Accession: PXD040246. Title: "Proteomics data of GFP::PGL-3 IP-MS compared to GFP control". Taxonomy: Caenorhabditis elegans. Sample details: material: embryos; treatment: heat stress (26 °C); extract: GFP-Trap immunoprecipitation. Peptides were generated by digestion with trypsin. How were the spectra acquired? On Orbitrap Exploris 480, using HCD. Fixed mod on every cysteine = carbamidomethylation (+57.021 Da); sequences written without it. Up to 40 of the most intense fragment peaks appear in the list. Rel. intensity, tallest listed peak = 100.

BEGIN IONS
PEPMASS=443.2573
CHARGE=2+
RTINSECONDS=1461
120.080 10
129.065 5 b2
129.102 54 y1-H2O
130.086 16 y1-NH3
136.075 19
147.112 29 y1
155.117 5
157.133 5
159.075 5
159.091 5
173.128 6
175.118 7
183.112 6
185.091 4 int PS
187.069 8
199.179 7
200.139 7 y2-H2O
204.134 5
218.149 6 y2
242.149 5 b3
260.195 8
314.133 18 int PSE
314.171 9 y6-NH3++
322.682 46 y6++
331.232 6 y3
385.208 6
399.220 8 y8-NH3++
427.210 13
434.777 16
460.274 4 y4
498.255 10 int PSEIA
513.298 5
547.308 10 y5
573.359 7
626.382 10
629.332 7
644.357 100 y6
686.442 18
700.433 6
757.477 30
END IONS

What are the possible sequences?
AGIPSEIAK 0.99

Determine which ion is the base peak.
What appears at m/z 644.357 is y6, namely the last 6 residues (PSEIAK), charge 1+.

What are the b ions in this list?
b2 and b3.